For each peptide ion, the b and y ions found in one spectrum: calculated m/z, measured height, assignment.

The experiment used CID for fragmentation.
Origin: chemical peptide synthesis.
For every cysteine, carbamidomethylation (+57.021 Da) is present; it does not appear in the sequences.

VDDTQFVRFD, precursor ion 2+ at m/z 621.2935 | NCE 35
(215.10 5) [b2] / (281.11 17) [y2] / (330.13 5) [b3]
(431.18 9) [b4] / (437.21 100) [y3] / (456.73 2) [y7^2]
(481.24 15) [b8^2] / (514.25 3) [y8^2] / (536.28 36) [y4]
(554.77 17) [b9^2] / (559.24 19) [b5] / (571.76 6) [y9^2]
(683.35 48) [y5] / (706.30 18) [b6] / (805.37 41) [b7]
(811.41 22) [y6] / (912.46 7) [y7] / (961.47 44) [b8]
(1027.48 15) [y8] / (1142.51 3) [y9]

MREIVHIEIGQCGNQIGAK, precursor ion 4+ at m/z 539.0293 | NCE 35
(218.15 3) [y2] / (258.66 1) [y5^2] / (275.17 24) [y3]
(315.68 3) [y6^2] / (344.19 5) [y7^2] / (383.71 1) [b6^2]
(388.26 19) [y4] / (393.55 1) [b10^3] / (424.21 37) [y8^2]
(436.24 51) [b11^3] / (440.25 2) [b7^2] / (488.24 2) [y9^2]
(489.58 58) [b12^3] / (504.77 6) [b8^2] / (508.59 12) [b13^3]
(516.31 21) [y5] / (530.28 41) [b4] / (546.60 5) [b14^3]
(561.31 20) [b9^2] / (579.64 12) [y16^3] / (589.82 70) [b10^2]
(622.66 2) [y17^3] / (626.98 38) [b16^3] / (629.34 3) [b5]
(630.36 28) [y6] / (637.81 1) [y12^2] / (645.99 11) [b17^3]
(653.85 100) [b11^2] / (669.67 20) [b18^3] / (687.38 50) [y7]
(694.35 1) [y13^2] / (733.87 9) [b12^2] / (762.88 10) [y14^2]
(812.42 3) [y15^2] / (819.40 4) [b14^2] / (847.41 17) [y8]
(883.43 15) [b15^2] / (968.48 3) [b17^2]

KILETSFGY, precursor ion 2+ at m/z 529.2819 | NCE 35
(182.08 27) [y1] / (239.10 40) [y2] / (242.19 7) [b2]
(355.27 42) [b3] / (386.17 25) [y3] / (438.74 8) [b8^2]
(473.20 44) [y4] / (484.31 100) [b4] / (574.25 90) [y5]
(585.36 51) [b5] / (672.39 25) [b6] / (703.29 52) [y6]
(816.38 29) [y7] / (819.46 88) [b7] / (876.48 85) [b8]

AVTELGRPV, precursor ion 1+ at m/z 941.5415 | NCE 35
(371.24 2) [y3] / (401.20 4) [b4] / (514.29 8) [b5]
(541.35 32) [y5] / (571.31 3) [b6] / (670.39 3) [y6]
(727.41 100) [b7] / (771.44 3) [y7] / (824.46 10) [b8]
(870.50 5) [y8]

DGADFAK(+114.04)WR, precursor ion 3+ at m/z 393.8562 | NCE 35
(173.06 25) [b2] / (175.12 15) [y1] / (181.10 2) [y2^2]
(244.09 15) [b3] / (302.17 96) [y3^2] / (337.69 69) [y4^2]
(359.12 21) [b4] / (361.20 100) [y2] / (410.19 12) [b7^2]
(411.22 85) [y5^2] / (468.74 95) [y6^2] / (503.22 7) [b8^2]
(504.26 89) [y7^2] / (506.19 7) [b5] / (532.77 42) [y8^2]
(577.23 11) [b6] / (603.34 20) [y3] / (674.37 9) [y4]
(819.36 1) [b7] / (821.44 1) [y5]

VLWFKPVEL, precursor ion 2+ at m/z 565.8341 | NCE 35
(213.16 27) [b2] / (261.14 4) [y2] / (399.24 15) [b3]
(457.27 10) [y4] / (459.76 82) [y7^2] / (500.29 20) [b8^2]
(516.30 6) [y8^2] / (546.31 12) [b4] / (585.36 20) [y5]
(674.40 6) [b5] / (732.43 40) [y6] / (870.52 16) [b7]
(918.51 100) [y7] / (999.57 27) [b8] / (1031.59 1) [y8]

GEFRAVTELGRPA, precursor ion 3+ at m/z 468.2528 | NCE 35
(187.11 6) [y2] / (257.16 8) [y5^2] / (321.68 6) [y6^2]
(330.68 12) [b6^2] / (343.21 2) [y3] / (372.21 25) [y7^2]
(381.20 12) [b7^2] / (400.23 100) [y4] / (445.72 19) [b8^2]
(490.24 2) [b4] / (502.26 62) [b9^2] / (513.31 27) [y5]
(530.77 4) [b10^2] / (535.31 2) [y10^2] / (561.28 1) [b5]
(608.84 36) [y11^2] / (642.36 11) [y6] / (657.35 4) [b12^2]
(660.35 14) [b6] / (743.40 10) [y7] / (761.39 7) [b7]
(890.44 11) [b8]

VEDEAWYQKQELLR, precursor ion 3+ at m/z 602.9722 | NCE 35
(201.15 3) [y3^2] / (229.12 5) [b2] / (344.15 1) [b3]
(393.75 2) [y6^2] / (401.29 1) [y3] / (530.33 1) [y4]
(539.31 5) [y8^2] / (632.35 3) [y9^2] / (658.39 2) [y5]
(667.86 5) [y10^2] / (703.81 1) [b11^2] / (732.39 4) [y11^2]
(789.90 100) [y12^2] / (854.42 11) [y13^2]